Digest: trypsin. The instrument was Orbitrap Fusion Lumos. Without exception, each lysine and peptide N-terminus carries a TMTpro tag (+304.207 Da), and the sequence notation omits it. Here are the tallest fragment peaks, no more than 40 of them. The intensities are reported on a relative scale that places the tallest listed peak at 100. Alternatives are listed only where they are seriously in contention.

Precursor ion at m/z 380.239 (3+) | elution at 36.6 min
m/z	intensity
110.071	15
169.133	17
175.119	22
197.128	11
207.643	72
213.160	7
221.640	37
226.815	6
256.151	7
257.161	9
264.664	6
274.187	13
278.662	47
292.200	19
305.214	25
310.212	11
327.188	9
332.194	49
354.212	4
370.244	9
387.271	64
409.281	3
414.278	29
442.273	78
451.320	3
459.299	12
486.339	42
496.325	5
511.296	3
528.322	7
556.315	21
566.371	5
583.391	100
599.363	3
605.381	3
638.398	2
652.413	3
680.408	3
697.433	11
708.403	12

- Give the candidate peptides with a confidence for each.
  HNPVLVR (very high, 99%)

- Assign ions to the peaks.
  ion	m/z
imm H	110.07
internal PV-28	169.13
y1	175.12
internal PV	197.13
internal VL	213.16
b1^2	221.64
y2-17	257.16
y2	274.19
b2^2	278.66
y5^2	292.20
intact tag	305.21
internal PVL	310.21
b3^2	327.19
y3-17	370.24
y3	387.27
internal PVLV	409.28
a1	414.28
b1	442.27
y4	486.34
a2	528.32
b2	556.32
y5	583.39
y6-17	680.41
y6	697.43

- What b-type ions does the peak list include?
  b1, b2 and b3.